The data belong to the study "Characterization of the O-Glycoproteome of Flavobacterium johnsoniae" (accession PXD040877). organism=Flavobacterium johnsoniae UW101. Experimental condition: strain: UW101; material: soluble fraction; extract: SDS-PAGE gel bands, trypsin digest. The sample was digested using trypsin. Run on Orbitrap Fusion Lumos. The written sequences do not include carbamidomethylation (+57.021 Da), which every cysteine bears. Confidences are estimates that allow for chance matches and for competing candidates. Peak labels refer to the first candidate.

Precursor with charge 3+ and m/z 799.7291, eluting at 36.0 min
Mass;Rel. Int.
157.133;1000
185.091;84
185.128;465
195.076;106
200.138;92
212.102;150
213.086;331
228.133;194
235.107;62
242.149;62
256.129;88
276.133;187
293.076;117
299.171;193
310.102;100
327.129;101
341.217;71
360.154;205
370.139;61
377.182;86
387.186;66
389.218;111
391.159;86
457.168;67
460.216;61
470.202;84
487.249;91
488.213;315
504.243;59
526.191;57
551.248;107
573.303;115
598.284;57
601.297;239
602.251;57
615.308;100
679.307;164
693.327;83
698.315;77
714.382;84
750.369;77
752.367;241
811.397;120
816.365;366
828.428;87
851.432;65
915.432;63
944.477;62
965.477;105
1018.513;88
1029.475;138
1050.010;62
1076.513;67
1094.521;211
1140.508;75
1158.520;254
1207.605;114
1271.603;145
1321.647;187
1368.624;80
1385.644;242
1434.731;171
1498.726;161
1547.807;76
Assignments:
551.248	y4
679.307	y5 +Q
816.365	y6 +H
915.432	y7 +V
1029.475	y8 +N
1158.520	y9 +E
1271.603	y10 +I
1385.644	y11 +N
693.327	y11^2+
1498.726	y12 +L
1050.010	y17^2+
185.128	b2 +AI
299.171	b3 +N
387.186	y3-NH3
487.249	y4-CH4SO
615.308	y5-CH4SO
752.367	y6-CH4SO
965.477	y8-CH4SO
1094.521	y9-CH4SO
1140.508	y9-H2O
1207.605	y10-CH4SO
1321.647	y11-CH4SO
1368.624	y11-NH3
1434.731	y12-CH4SO
1547.807	y13-CH4SO
851.432	b15-NH3^2+
157.133	a2
185.091	internal PD-CO
200.138	internal IN-CO
212.102	internal NP
213.086	internal PD
228.133	internal IN
242.149	internal QL
276.133	internal FQ
327.129	internal NPD
341.217	internal LLN
360.154	internal PDF
389.218	internal FQL
391.159	internal DFQ
488.213	internal PDFQ
504.243	internal DFQL
601.297	internal PDFQL
714.382	internal PDFQLL
Suggested sequence: AINPDFQLLNIENVHQM[Oxidation]QEK - very strong, 99%
Mods: oxidation on M17
Chemical formula: C104H165N29O34S
Monoisotopic mass: 2396.1794 Da
Precursor mass error: -5.8 ppm
Share of listed intensity explained: 81%
Backbone bonds with an ion: 11 of 19
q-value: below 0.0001
Residues whose order the peaks leave open: A1-I2, P4-L8, M17-K20